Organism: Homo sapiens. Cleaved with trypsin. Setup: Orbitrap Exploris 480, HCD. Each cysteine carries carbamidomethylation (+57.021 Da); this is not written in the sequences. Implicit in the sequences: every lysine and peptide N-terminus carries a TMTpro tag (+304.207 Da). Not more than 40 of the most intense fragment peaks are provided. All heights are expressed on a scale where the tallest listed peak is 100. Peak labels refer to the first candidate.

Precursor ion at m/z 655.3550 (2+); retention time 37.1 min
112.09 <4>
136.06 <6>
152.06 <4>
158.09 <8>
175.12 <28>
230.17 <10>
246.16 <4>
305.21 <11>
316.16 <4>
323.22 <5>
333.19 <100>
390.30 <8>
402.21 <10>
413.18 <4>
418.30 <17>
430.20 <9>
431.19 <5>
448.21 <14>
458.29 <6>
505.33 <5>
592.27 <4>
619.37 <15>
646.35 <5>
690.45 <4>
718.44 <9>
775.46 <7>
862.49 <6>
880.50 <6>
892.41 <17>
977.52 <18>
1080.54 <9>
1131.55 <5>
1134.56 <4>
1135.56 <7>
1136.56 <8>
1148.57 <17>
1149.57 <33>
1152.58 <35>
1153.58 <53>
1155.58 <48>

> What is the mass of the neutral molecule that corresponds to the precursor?
1308.695 Da; that is (m/z − 1.00728) times 2.

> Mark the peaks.
y(1) at 175.12; y(2) at 246.16; y(3) at 333.19; y(4) at 448.21; y(6) at 592.27; y(9) at 892.41; b(1) at 418.30; b(2) at 505.33; b(3) at 619.37; b(4) at 718.44; b(5) at 775.46; b(6) at 862.49; b(7) at 977.52; y(1)-NH3 at 158.09; y(3)-NH3 at 316.16; y(4)-H2O at 430.20; y(4)-NH3 at 431.19; a(1) at 390.30; a(4) at 690.45; precursor-H2O++ at 646.35; immonium R-NH3 at 112.09; whole tag at 305.21

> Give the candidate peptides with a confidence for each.
#1 ISNVGSN[Deamidated]SAR: 99%